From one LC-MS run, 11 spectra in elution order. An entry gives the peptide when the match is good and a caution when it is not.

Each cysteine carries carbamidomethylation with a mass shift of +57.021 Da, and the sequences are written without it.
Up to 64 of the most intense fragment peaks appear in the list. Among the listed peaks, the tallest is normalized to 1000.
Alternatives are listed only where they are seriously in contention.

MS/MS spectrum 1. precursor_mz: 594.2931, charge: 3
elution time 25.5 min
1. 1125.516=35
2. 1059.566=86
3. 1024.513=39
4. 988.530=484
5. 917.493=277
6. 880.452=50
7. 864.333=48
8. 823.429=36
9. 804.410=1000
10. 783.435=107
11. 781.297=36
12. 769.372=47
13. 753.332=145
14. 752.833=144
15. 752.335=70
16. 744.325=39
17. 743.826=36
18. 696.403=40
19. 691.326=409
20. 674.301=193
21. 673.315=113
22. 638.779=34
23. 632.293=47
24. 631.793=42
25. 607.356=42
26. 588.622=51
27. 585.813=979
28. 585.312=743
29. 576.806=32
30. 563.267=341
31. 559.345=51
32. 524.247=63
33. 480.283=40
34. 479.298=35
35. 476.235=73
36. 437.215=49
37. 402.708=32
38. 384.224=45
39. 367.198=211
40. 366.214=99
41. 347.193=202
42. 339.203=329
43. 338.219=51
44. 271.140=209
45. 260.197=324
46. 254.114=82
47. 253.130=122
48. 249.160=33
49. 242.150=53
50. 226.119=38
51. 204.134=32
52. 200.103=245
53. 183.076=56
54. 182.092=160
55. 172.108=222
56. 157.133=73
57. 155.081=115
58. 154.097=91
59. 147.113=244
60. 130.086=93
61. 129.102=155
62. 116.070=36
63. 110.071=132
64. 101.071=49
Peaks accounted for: y(1) at 147.113, y(2) at 260.197, y(5) at 559.345, y(6) at 696.403, y(7) at 783.435, y(1)-H2O at 129.102, y(1)-NH3 at 130.086, b(7)-NH3 at 781.297, b(14)-H2O²⁺ at 752.335, b(14)-NH3²⁺ at 752.833, a(1) at 101.071, p-NH3³⁺ at 588.622, imm. H at 110.071, b(14)-NH3²⁺ isotope at 753.332
Proposed sequence: QMHNSEATVSHALDIK
Confidence in the match: good
Monoisotopic mass: 1779.8574 Da
Error: +0.0 ppm
Backbone bonds with an ion: 5 of 15
Termini: one end was not made by the enzyme
Residues the ladder does not order: Q1-V9, A12-D14

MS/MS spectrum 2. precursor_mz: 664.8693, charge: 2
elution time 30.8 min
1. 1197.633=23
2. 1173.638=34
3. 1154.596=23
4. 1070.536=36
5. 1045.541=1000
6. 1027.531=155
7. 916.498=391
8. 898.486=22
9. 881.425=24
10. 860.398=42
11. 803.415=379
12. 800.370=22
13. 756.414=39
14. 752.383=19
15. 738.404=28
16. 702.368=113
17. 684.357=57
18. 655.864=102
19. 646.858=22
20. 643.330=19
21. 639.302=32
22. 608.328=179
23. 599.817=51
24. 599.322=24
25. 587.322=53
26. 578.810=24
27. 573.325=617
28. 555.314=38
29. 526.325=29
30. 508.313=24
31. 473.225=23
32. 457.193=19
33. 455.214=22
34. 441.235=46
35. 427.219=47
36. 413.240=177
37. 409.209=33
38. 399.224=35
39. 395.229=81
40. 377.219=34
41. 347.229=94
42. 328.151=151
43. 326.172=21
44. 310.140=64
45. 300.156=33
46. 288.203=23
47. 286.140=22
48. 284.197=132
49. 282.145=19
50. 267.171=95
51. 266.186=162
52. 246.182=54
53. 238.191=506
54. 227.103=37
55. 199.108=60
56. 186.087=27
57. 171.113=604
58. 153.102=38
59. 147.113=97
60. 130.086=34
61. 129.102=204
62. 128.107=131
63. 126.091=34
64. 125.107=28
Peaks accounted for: y(1) at 147.113, y(2) at 246.182, y(3) at 347.229, y(5) at 573.325, y(6) at 702.368, y(7) at 803.415, y(8) at 916.498, y(9) at 1045.541, y(10) at 1173.638, y(10)²⁺ at 587.322, b(2) at 284.197, b(3) at 413.240, b(4) at 526.325, b(6) at 756.414, y(1)-H2O at 129.102, y(1)-NH3 at 130.086, y(5)-H2O at 555.314, y(6)-H2O at 684.357, y(8)-H2O at 898.486, y(9)-H2O at 1027.531, y(10)-NH3²⁺ at 578.810, b(2)-H2O at 266.186, b(2)-NH3 at 267.171, b(3)-H2O at 395.229, b(4)-H2O at 508.313, b(6)-H2O at 738.404, a(1) at 128.107, p-H2O²⁺ at 655.864, internal EP-CO at 199.108, internal EP at 227.103, internal TEP-H2O at 310.140, internal TEP at 328.151, internal PETV at 427.219, internal LTEP at 441.235, internal TEPE at 457.193, internal ELTE at 473.225
Proposed sequence: [Acetyl]-IKELTEPETVK
Confidence in the match: fair
Competing matches: IK[Acetyl]ELTEPETVK, speculative

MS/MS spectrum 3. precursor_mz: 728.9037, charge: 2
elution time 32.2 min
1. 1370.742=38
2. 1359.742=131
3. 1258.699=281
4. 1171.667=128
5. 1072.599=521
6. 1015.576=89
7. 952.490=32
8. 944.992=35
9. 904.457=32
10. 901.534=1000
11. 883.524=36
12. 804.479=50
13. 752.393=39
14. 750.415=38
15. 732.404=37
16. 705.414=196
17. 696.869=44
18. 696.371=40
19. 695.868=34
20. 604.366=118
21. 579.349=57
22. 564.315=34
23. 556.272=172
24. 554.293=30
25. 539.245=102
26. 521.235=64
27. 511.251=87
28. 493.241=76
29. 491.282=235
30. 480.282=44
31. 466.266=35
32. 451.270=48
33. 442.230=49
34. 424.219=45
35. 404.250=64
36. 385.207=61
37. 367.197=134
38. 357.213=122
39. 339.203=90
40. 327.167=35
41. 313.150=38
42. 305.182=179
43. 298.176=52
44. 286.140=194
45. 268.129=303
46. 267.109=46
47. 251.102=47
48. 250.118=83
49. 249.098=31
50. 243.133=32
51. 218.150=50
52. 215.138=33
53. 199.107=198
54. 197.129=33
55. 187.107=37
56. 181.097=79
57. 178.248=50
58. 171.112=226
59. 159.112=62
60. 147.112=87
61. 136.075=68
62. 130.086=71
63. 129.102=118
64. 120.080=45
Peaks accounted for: y(1) at 147.112, y(2) at 218.150, y(3) at 305.182, y(4) at 404.250, y(5) at 491.282, y(6) at 604.366, y(7) at 705.414, y(8) at 804.479, y(9) at 901.534, y(9)²⁺ at 451.270, y(10) at 1015.576, y(11) at 1072.599, y(12) at 1171.667, y(13) at 1258.699, y(14) at 1359.742, b(2) at 199.107, b(3) at 286.140, b(4) at 385.207, b(5) at 442.230, b(6) at 556.272, b(8) at 752.393, y(1)-H2O at 129.102, y(1)-NH3 at 130.086, y(9)-H2O at 883.524, b(2)-H2O at 181.097, b(3)-H2O at 268.129, b(4)-H2O at 367.197, b(5)-H2O at 424.219, b(6)-NH3 at 539.245, a(2) at 171.112, a(4) at 357.213, internal SV-CO at 159.112, internal SV at 187.107, internal PV at 197.129, internal TI at 215.138, internal PVT at 298.176
Proposed sequence: PTSVGNPVTISVSAK
Confidence in the match: firm
Monoisotopic mass: 1455.7933 Da
Error: -0.3 ppm
Backbone bonds with an ion: 14 of 14
Residues the ladder does not order: none

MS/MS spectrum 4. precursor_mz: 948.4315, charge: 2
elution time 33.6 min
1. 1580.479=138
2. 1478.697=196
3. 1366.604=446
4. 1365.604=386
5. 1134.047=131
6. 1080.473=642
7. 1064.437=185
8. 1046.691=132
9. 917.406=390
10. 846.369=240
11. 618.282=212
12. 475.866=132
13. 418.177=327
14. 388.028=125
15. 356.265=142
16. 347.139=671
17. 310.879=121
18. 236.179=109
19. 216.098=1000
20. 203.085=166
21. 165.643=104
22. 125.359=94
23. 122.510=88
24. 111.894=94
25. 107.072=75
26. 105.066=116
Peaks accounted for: y(5) at 618.282, y(7) at 846.369, y(8) at 917.406, y(9) at 1080.473, y(12) at 1365.604, y(13) at 1478.697, b(2) at 216.098, b(3) at 347.139, b(4) at 418.177, internal MA at 203.085, y(12) isotope at 1366.604
Proposed sequence: SQMALGDIYANNNQNDK
Confidence in the match: firm
Monoisotopic mass: 1894.8479 Da
Error: +0.3 ppm
Backbone bonds with an ion: 8 of 16
Termini: one end was not made by the enzyme
Residues the ladder does not order: S1-Q2, G6-I8, N13-K17

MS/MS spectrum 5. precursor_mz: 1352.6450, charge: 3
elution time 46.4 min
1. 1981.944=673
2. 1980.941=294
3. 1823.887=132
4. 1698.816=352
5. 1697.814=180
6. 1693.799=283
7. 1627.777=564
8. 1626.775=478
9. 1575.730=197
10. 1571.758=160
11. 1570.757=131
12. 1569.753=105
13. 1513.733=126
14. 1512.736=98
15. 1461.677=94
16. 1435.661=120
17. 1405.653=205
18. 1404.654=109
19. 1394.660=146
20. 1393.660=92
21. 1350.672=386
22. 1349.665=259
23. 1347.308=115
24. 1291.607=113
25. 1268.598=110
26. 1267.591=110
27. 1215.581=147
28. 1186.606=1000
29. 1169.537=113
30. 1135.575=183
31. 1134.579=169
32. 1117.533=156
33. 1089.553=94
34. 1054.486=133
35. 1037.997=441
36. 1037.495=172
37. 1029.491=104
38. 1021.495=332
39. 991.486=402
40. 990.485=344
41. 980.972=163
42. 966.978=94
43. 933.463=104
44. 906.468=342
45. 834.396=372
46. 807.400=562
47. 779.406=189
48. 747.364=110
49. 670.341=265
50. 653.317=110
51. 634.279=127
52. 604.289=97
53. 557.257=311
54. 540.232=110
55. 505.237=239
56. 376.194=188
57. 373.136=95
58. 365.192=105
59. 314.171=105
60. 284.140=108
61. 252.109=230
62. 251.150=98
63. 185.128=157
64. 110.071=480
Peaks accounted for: y(3) at 376.194, y(4) at 505.237, y(5) at 634.279, y(6) at 747.364, y(7) at 834.396, y(8) at 933.463, y(9) at 990.485, y(10) at 1089.553, y(11) at 1186.606, y(12) at 1349.665, y(13) at 1512.736, y(14) at 1569.753, y(15) at 1626.775, y(16) at 1697.814, y(18) at 1980.941, b(2) at 185.128, b(3) at 314.171, b(5) at 557.257, b(6) at 670.341, b(7) at 807.400, b(8) at 906.468, b(9) at 1021.495, b(10) at 1134.579, b(13) at 1393.660, b(19)²⁺ at 1037.495, b(5)-NH3 at 540.232, b(6)-NH3 at 653.317, a(7) at 779.406, internal IH at 251.150, internal HN at 252.109, internal PW at 284.140, internal NIH at 365.192, internal EEN at 373.136, imm. H at 110.071, y(9) isotope at 991.486, b(19)²⁺ isotope at 1037.997, b(10) isotope at 1135.575, y(12) isotope at 1350.672, b(13) isotope at 1394.660, y(13) isotope at 1513.733, y(14) isotope at 1570.757, y(14) 2nd isotope at 1571.758, y(15) isotope at 1627.777, y(16) isotope at 1698.816, y(18) isotope at 1981.944
Proposed sequence: LAEENIHVDLGSDQTSLHNPWAGGYYPVGVSLEESNR via the M+2 peak
Confidence in the match: fair
Competing matches: LAEENIHVDLGSDQ[Deamidated]TSLHNPWAGGYYPVGVSLEESNR via the M+1 peak, speculative; LAEENIHVDLGSDQTSLHN[Deamidated]PWAGGYYPVGVSLEESNR via the M+1 peak, speculative

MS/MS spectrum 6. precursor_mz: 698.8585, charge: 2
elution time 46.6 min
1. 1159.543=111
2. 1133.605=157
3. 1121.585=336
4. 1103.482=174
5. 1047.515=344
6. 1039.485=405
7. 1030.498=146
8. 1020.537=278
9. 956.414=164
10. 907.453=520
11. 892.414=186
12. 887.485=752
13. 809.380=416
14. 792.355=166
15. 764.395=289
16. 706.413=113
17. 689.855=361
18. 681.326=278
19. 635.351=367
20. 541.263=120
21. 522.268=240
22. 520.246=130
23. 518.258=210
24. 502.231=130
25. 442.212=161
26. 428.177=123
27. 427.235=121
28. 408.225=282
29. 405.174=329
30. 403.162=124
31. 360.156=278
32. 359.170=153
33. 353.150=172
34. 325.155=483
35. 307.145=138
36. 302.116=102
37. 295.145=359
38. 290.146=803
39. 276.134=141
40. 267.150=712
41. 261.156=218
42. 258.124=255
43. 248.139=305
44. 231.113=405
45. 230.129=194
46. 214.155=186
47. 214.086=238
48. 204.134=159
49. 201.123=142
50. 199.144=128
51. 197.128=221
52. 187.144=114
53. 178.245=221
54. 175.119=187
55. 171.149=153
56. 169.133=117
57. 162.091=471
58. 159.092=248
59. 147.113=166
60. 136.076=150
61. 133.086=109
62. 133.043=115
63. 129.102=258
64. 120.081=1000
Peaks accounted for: y(1) at 147.113, y(2) at 204.134, y(3) at 261.156, y(4) at 408.225, y(5) at 522.268, y(6) at 635.351, y(7) at 764.395, y(8) at 907.453, y(9) at 1020.537, y(10) at 1121.585, b(2) at 276.134, y(1)-H2O at 129.102, b(2)-H2O at 258.124, b(3)-H2O at 359.170, b(3)-NH3 at 360.156, a(2) at 248.139, p-H2O²⁺ at 689.855, imm. F at 120.081
Proposed sequence: QFTLE[Methyl]ELNFGGK
Confidence in the match: good
Monoisotopic mass: 1395.7034 Da
Error: -0.7 ppm
Backbone bonds with an ion: 10 of 11
Residues the ladder does not order: Q1-F2

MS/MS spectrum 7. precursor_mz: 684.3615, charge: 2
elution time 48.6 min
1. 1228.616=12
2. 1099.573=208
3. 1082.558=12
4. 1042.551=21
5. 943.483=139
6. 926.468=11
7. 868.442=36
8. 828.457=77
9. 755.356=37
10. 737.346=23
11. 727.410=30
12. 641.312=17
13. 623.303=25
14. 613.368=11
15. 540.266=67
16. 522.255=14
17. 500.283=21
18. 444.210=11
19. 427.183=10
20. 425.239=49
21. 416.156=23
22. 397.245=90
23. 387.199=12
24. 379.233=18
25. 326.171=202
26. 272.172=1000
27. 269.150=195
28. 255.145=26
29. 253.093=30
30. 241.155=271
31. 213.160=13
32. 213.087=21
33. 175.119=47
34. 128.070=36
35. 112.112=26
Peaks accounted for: y(1) at 175.119, y(2) at 272.172, y(3) at 387.199, y(4) at 500.283, y(5) at 613.368, y(6) at 727.410, y(7) at 828.457, y(8) at 943.483, y(9) at 1042.551, y(10) at 1099.573, y(11) at 1228.616, b(2) at 269.150, b(3) at 326.171, b(4) at 425.239, b(5) at 540.266, b(6) at 641.312, b(7) at 755.356, b(8) at 868.442, y(2)-NH3 at 255.145, b(5)-H2O at 522.255, b(6)-H2O at 623.303, b(7)-H2O at 737.346, a(1) at 112.112, a(2) at 241.155, a(4) at 397.245, internal DP at 213.087, internal DTNI at 444.210
Proposed sequence: [Delta:H(2)C(2)]-LEGVDTNILDPR
Confidence in the match: good
Monoisotopic mass: 1366.7092 Da
Error: -0.6 ppm
Backbone bonds with an ion: 11 of 11
Residues the ladder does not order: none

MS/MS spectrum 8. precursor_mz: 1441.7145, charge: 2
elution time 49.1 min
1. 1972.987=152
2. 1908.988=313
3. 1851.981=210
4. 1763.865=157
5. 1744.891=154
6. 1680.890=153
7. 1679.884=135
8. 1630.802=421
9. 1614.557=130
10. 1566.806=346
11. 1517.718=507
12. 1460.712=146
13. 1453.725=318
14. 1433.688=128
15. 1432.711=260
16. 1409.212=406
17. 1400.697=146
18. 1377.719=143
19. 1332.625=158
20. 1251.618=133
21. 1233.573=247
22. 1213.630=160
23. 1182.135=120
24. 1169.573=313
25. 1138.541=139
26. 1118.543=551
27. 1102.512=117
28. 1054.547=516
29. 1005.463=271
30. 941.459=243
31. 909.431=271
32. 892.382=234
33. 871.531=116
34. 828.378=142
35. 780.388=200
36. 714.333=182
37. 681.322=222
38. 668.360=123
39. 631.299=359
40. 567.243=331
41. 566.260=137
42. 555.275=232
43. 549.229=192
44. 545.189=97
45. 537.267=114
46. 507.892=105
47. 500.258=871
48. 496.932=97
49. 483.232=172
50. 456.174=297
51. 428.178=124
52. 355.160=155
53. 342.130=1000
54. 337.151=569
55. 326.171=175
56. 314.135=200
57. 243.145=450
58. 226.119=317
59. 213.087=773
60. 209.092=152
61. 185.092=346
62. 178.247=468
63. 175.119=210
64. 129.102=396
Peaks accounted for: y(1) at 175.119, y(4) at 500.258, y(5) at 631.299, y(7) at 892.382, y(8) at 1005.463, y(9) at 1118.543, y(10) at 1233.573, y(11) at 1332.625, y(12) at 1460.712, y(13) at 1517.718, y(14) at 1630.802, b(11) at 1138.541, b(12) at 1251.618, b(17) at 1763.865, y(4)-NH3 at 483.232, y(6)-CH4SO at 714.333, y(7)-CH4SO at 828.378, y(8)-CH4SO at 941.459, y(9)-CH4SO at 1054.547, y(10)-CH4SO at 1169.573, y(13)-CH4SO at 1453.725, y(14)-CH4SO at 1566.806, y(15)-CH4SO at 1679.884, p-CH4SO²⁺ at 1409.212, p-NH3²⁺ at 1432.711, internal PVE at 326.171, y(15)-CH4SO isotope at 1680.890
Proposed sequence: DAENKPVEGTPILGQVDILNM[Oxidation]MPNNR via the M+1 peak
Confidence in the match: good
Monoisotopic mass: 2880.4110 Da
Backbone bonds with an ion: 12 of 25
Residues the ladder does not order: D1-P11, N20-M21, P23-N25

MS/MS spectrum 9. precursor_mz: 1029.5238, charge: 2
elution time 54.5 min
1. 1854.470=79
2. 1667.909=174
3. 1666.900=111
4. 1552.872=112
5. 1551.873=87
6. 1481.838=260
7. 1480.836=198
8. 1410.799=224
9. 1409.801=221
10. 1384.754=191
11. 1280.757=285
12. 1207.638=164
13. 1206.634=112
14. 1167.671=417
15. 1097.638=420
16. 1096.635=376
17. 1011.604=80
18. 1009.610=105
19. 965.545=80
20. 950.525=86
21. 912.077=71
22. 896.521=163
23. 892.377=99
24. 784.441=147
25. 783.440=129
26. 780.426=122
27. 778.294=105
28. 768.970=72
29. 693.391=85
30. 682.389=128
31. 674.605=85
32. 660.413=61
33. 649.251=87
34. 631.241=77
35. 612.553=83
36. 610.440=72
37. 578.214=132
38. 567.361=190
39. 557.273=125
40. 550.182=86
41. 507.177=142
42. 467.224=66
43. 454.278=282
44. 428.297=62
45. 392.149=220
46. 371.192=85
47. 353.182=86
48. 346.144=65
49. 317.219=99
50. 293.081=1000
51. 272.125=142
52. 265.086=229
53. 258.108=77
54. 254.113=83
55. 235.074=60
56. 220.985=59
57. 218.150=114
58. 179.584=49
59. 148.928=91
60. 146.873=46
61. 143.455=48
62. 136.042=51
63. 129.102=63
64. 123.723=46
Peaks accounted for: y(2) at 218.150, y(3) at 317.219, y(4) at 454.278, y(5) at 567.361, y(6) at 682.389, y(7) at 783.440, y(8) at 896.521, y(9) at 1009.610, y(10) at 1096.635, y(11) at 1167.671, y(12) at 1280.757, y(13) at 1409.801, y(14) at 1480.836, y(15) at 1551.873, y(16) at 1666.900, b(2) at 293.081, b(3) at 392.149, b(4) at 507.177, b(5) at 578.214, b(6) at 649.251, b(7) at 778.294, y(1)-H2O at 129.102, b(6)-H2O at 631.241, a(1) at 136.042, a(2) at 265.086, internal AAE-H2O at 254.113, internal DAA at 258.108, internal AAE at 272.125, internal TDLH at 467.224, y(10) isotope at 1097.638, y(13) isotope at 1410.799, y(14) isotope at 1481.838, y(15) isotope at 1552.872, y(16) isotope at 1667.909
Proposed sequence: M[Dioxidation]EVDAAELASLLTDLHVAK
Confidence in the match: good
Monoisotopic mass: 2057.0351 Da
Error: -1.0 ppm
Backbone bonds with an ion: 16 of 18
Residues the ladder does not order: M1-E2, A18-K19

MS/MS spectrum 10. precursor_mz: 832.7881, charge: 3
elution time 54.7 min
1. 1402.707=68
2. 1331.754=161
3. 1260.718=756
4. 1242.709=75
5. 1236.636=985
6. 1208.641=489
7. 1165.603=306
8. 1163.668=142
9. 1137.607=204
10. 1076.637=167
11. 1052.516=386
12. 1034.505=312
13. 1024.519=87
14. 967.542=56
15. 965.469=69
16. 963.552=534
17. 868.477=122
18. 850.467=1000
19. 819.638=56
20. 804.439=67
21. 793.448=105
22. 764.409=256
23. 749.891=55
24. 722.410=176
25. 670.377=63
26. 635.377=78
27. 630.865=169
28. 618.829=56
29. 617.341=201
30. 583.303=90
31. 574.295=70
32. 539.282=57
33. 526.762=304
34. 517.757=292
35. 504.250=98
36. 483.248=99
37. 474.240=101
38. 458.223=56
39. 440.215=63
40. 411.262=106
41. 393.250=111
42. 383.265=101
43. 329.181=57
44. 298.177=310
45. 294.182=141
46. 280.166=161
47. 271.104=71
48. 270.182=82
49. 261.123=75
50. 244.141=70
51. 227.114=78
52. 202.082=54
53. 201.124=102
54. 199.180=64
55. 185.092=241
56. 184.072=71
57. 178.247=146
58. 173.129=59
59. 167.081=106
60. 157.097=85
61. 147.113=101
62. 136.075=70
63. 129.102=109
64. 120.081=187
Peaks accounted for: y(1) at 147.113, y(2) at 294.182, y(3) at 393.250, y(5) at 635.377, y(6) at 722.410, y(7) at 793.448, y(8) at 850.467, y(9) at 963.552, y(10) at 1076.637, y(11) at 1163.668, y(12) at 1260.718, y(12)²⁺ at 630.865, y(13) at 1331.754, b(2) at 244.141, b(5) at 617.341, b(6) at 764.409, b(8)²⁺ at 483.248, b(9) at 1052.516, b(9)²⁺ at 526.762, b(10) at 1165.603, b(10)²⁺ at 583.303, b(11) at 1236.636, y(1)-H2O at 129.102, y(12)-H2O at 1242.709, b(2)-NH3 at 227.114, b(8)-H2O²⁺ at 474.240, b(9)-H2O at 1034.505, b(9)-H2O²⁺ at 517.757, b(10)-H2O²⁺ at 574.295, b(13)-H2O at 1402.707, a(9) at 1024.519, a(10) at 1137.607, a(11) at 1208.641, internal PS-CO at 157.097, internal PS-H2O at 167.081, internal SL-CO at 173.129, internal SN-H2O at 184.072, internal PS at 185.092, internal SL at 201.124, internal SN at 202.082, internal PY at 261.123, internal PSI-H2O at 280.166, internal PSI at 298.177, internal IGAS at 329.181, internal PSII at 411.262, imm. F at 120.081, imm. Y at 136.075
Proposed sequence: SRPYLFSNSLAPSIIGASLEVFK
Confidence in the match: firm
Monoisotopic mass: 2495.3424 Da
Error: +0.0 ppm
Backbone bonds with an ion: 17 of 22
Termini: one end was not made by the enzyme
Residues the ladder does not order: S1-R2, P3-L5, S7-N8, L19-E20

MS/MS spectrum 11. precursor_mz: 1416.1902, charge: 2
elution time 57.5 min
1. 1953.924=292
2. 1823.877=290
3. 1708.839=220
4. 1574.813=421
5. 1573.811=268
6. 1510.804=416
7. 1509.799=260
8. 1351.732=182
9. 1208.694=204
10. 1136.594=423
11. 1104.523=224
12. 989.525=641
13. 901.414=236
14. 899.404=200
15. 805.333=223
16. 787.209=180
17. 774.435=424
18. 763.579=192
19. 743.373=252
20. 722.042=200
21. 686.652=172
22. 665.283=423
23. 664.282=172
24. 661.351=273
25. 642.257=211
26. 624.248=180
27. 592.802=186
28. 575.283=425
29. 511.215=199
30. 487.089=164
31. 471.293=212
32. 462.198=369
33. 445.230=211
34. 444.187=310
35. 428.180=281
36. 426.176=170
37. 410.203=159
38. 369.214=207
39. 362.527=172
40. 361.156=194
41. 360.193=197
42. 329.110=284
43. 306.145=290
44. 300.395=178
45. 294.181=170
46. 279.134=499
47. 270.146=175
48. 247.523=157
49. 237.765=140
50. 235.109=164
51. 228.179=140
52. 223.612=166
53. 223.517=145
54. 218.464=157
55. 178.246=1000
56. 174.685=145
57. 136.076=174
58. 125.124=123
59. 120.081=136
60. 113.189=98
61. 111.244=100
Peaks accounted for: y(6) at 661.351, y(7) at 774.435, y(9) at 989.525, y(10) at 1136.594, y(16) at 1708.839, y(17) at 1823.877, b(3) at 306.145, b(5)-H2O at 462.198, b(6)-H2O at 575.283, b(11)-H2O at 1104.523, imm. F at 120.081
Proposed sequence: SAFSSIVSVEN[Deamidated]GDADTLFSQLQDGTLK via the M+1 peak
Confidence in the match: good
Monoisotopic mass: 2829.3556 Da
Backbone bonds with an ion: 7 of 26
Residues the ladder does not order: S1-F3, S4-E10, G12-L17, S19-Q20, Q22-K27

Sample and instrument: The material is from Prevotella intermedia ATCC 25611 = DSM 20706. Conditions of this sample: strain: ATCC 25611. Proteins were cut into peptides with trypsin. What were the spectra measured on? Orbitrap Fusion Lumos.